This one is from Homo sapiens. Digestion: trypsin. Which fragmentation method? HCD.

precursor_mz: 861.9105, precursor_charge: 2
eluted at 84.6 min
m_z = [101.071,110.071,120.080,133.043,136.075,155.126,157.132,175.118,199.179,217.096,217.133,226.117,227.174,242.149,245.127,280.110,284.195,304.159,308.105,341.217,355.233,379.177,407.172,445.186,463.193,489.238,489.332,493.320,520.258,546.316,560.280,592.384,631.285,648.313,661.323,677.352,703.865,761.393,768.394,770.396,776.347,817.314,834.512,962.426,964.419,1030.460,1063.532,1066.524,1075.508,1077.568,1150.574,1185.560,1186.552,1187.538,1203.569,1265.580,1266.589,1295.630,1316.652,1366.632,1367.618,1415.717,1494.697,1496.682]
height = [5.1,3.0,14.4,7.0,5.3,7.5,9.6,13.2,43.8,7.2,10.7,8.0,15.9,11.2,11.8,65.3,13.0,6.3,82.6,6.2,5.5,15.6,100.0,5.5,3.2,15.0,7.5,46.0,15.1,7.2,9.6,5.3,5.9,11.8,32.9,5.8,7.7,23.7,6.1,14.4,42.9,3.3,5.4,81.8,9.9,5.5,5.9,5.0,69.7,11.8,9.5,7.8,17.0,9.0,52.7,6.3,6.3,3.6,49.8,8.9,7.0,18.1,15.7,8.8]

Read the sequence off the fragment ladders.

Precursor at m/z 861.9105 and 2+, hence neutral mass 1721.806 Da.

y ladder from the C-terminus, baseline water + proton = 19.018:
y1 175.118: +156.100 = R
y2 304.159: +129.041 = E
y4 489.238: +185.079 = maybe A + N, or G + Q; order not shown
y5 560.280: +71.042 = A
y6 661.323: +101.043 = T
y7 776.347: +115.024 = D
y8 962.426: +186.079 = W
y9 1075.508: +113.082 = L/I
y10 1203.569: +128.061 = Q
y11 1316.652: +113.083 = L/I
y12 1415.717: +99.065 = V
From the last y ion to the intact peptide (MH+): 307.10 = maybe C(+57.02) + F; order not shown

b series, N-terminal residue first, counted from a proton (1.007):
b2 308.105: +307.098 = maybe C(+57.02) + F; order not shown
b3 407.172: +99.067 = V
b4 520.258: +113.086 = L/I
b5 648.313: +128.055 = Q
b6 761.393: +113.080 = L/I

Putting the steps together: [307.098]VLQLWDTA[185.079]ER. This is not a full sequence. L is written for L/I.

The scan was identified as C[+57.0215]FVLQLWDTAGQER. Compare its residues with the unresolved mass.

The gap of 307.098 is C[+57.0215]F, calculated 307.099.
The gap of 185.079 is GQ, calculated 185.080.
Whole peptide: calculated 1721.820 Da, measured 1721.806.

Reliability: 0.99
Explained peaks:
mz,ion
101.071,immonium Q
120.080,immonium F
133.043,a1
175.118,y1
242.149,internal LQ
280.110,a2
304.159,y2
308.105,b2
341.217,internal VLQ
355.233,internal LQL
379.177,a3
407.172,b3
489.238,y4
520.258,b4
560.280,y5
631.285,b5-NH3
648.313,b5
661.323,y6
761.393,b6
776.347,y7
962.426,y8
1075.508,y9
1185.560,y10-H2O
1203.569,y10
1316.652,y11
1415.717,y12